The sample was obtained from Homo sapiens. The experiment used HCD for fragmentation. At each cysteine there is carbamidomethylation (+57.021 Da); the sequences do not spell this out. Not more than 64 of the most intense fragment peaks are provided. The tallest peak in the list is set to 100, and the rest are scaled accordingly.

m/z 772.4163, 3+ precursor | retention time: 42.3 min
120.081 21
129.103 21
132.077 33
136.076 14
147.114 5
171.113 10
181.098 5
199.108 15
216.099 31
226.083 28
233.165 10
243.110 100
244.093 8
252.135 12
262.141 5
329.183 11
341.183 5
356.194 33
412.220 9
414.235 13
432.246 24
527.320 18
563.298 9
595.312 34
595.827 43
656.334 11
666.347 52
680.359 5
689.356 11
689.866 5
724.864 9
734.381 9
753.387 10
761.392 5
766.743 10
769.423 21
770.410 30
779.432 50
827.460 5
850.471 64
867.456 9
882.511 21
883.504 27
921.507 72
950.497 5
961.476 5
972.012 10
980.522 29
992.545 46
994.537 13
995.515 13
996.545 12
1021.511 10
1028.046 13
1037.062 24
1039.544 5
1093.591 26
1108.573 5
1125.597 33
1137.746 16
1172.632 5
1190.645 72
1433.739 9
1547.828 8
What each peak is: {"129.103": "y1-H2O+", "136.076": "immonium Y", "147.114": "y1+", "171.113": "int. GL", "181.098": "int. PT-H2O", "199.108": "int. PT", "216.099": "int. NE-CO", "226.083": "int. NE-H2O", "244.093": "int. NE", "252.135": "b2-H2O+", "262.141": "y2+", "341.183": "int. PTAA", "412.220": "int. PTAAA", "414.235": "y4-H2O+", "432.246": "y4+", "595.312": "y5+", "595.827": "y12++", "666.347": "y6+", "689.356": "b12-NH3++", "766.743": "precursor-NH3+++", "779.432": "y7+", "850.471": "y8+", "921.507": "y9+", "992.545": "y10+", "1093.591": "y11+", "1108.573": "b9-NH3+", "1125.597": "b9+", "1172.632": "y12-H2O+", "1190.645": "y12+", "1433.739": "y14+"}
Likeliest peptide: [+42.0106]-LNVMRIINEPTAAAIAYGLDK, high, 90%
Modified residues: acetylation on the N-terminus; Formula: C103H171N27O31S; Explained intensity: 57%; Backbone bonds with an ion: 12 of 20; Protein: Endoplasmic reticulum chaperone BiP (HSPA5, P11021); Organism: Homo sapiens; Observed mass: 2314.227 Da; Residues whose order the peaks leave open: L1-I7, N8-E9, G18-L19